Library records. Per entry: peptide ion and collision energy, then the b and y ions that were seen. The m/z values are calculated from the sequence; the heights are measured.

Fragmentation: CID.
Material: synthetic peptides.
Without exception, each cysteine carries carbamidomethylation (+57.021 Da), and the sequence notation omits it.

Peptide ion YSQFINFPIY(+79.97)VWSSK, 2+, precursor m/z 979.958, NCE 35
1638.739;2 = b12
1580.755;7 = y12
1452.660;7 = b11
1433.687;16 = y11
1353.592;3 = b10
1320.602;61 = y10
1206.559;49 = y9
1110.562;3 = b9
1059.491;100 = y8
962.438;13 = y7
900.425;22 = b7
898.426;3 = y14^2+
854.910;3 = y13^2+
849.354;11 = y6
790.881;1 = y12^2+
753.357;11 = b6
639.314;12 = b5
606.325;8 = y5
526.230;8 = b4
507.256;10 = y4
379.161;4 = b3
321.177;3 = y3

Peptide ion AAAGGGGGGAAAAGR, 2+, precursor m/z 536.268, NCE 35
929.455;10 = y13
897.417;3 = b14
858.418;31 = y12
840.396;13 = b13
801.396;24 = y11
769.359;18 = b12
744.375;34 = y10
698.322;19 = b11
687.353;37 = y9
630.332;31 = y8
627.284;21 = b10
573.310;25 = y7
556.247;8 = b9
516.289;11 = y6
500.750;21 = y14^2+
499.226;9 = b8
465.231;100 = y13^2+
445.252;36 = y5
442.204;17 = b7
429.712;33 = y12^2+
401.202;4 = y11^2+
385.183;11 = b6
374.215;30 = y4
328.162;3 = b5
303.178;18 = y3
271.140;5 = b4
232.140;10 = y2
214.119;1 = b3
175.119;5 = y1

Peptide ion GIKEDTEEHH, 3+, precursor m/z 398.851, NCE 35
644.325;11 = b6
551.221;18 = y4
543.277;29 = b5
520.238;86 = b9^2+
512.720;100 = y8^2+
448.673;4 = y7^2+
428.250;7 = b4
422.178;32 = y3
387.187;39 = b7^2+
384.151;14 = y6^2+
326.638;50 = y5^2+
322.666;7 = b6^2+
299.208;7 = b3
293.136;4 = y2
171.113;7 = b2
156.077;11 = y1
147.071;7 = y2^2+

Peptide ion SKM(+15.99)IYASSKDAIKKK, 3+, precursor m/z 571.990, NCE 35
1311.661;2 = b12
1012.513;2 = b9
917.578;1 = y8
884.418;3 = b8
830.546;1 = y7
797.386;3 = b7
784.429;41 = b14^2+
749.919;100 = y13^2+
720.382;20 = b13^2+
710.354;10 = b6
702.451;11 = y6
676.401;39 = y12^2+
656.334;7 = b12^2+
639.317;5 = b5
619.859;13 = y11^2+
599.792;2 = b11^2+
587.424;6 = y5
564.274;20 = b10^2+
538.327;11 = y10^2+
516.387;6 = y4
506.760;2 = b9^2+
502.809;6 = y9^2+
476.254;6 = b4
459.293;8 = y8^2+
442.713;2 = b8^2+
415.777;1 = y7^2+
403.303;2 = y3
363.170;4 = b3
351.729;2 = y6^2+
275.208;3 = y2
216.134;12 = b2

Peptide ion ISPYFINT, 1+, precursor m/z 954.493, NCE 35
841.409;2 = y7
835.435;25 = b7
754.377;100 = y6
721.392;63 = b6
608.308;27 = b5
494.261;4 = y4
461.239;1 = b4

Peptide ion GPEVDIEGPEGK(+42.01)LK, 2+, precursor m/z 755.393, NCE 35
1363.674;11 = b13
1355.705;2 = y12
1250.590;7 = b12
1226.663;13 = y11
1127.594;43 = y10
1080.484;1 = b11
1023.463;7 = b10
1012.567;27 = y9
899.483;67 = y8
797.368;12 = b8
770.441;100 = y7
740.346;44 = b7
726.883;1 = y13^2+
713.419;31 = y6
678.356;1 = y12^2+
611.304;24 = b6
498.219;11 = b5
487.324;10 = y4
430.302;2 = y3
383.193;5 = b4
284.124;8 = b3
260.197;2 = y2

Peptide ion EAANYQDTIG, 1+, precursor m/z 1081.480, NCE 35
1006.448;100 = b9
893.364;19 = b8
881.400;2 = y8
810.363;3 = y7
792.316;15 = b7
696.320;3 = y6
677.289;8 = b6
549.230;4 = b5
533.257;5 = y5

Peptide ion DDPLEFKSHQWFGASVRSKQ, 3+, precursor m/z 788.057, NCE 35
1165.611;18 = y10
1108.548;64 = b19^2+
1069.495;18 = b9
1066.555;27 = y18^2+
1018.029;9 = y17^2+
979.532;64 = y9
961.487;82 = y16^2+
896.966;100 = y15^2+
832.464;100 = y8
823.432;36 = y14^2+
775.442;18 = y7
765.854;18 = b12^2+
759.384;55 = y13^2+
717.309;27 = b6
715.868;27 = y12^2+
704.405;27 = y6
692.320;18 = b11^2+
647.339;18 = y11^2+
617.373;9 = y5
599.280;18 = b10^2+
583.309;9 = y10^2+
570.241;18 = b5

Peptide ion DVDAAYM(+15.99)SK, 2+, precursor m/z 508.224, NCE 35
900.413;11 = y8
869.335;100 = b8
801.345;76 = y7
782.303;9 = b7
686.318;18 = y6
635.267;7 = b6
615.281;34 = y5
544.244;37 = y4
472.204;32 = b5
450.710;79 = y8^2+
401.167;19 = b4
381.180;11 = y3
343.663;5 = y6^2+
330.130;14 = b3
234.145;4 = y2
215.103;27 = b2
147.113;12 = y1

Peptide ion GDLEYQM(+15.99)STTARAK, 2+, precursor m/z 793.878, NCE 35
1440.642;3 = b13
1369.605;3 = b12
1301.615;1 = y11
1172.573;9 = y10
1009.510;17 = y9
940.372;3 = b8
881.451;18 = y8
853.340;1 = b7
765.367;4 = y13^2+
734.416;14 = y7
720.825;1 = b13^2+
707.853;100 = y12^2+
706.304;5 = b6
685.306;3 = b12^2+
651.311;11 = y11^2+
647.383;8 = y6
586.790;22 = y10^2+
578.246;7 = b5
546.336;8 = y5
505.258;4 = y9^2+
445.288;4 = y4
415.182;5 = b4
374.251;4 = y3
286.140;1 = b3

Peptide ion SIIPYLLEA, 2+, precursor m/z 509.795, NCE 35
705.382;100 = y6
687.408;50 = b6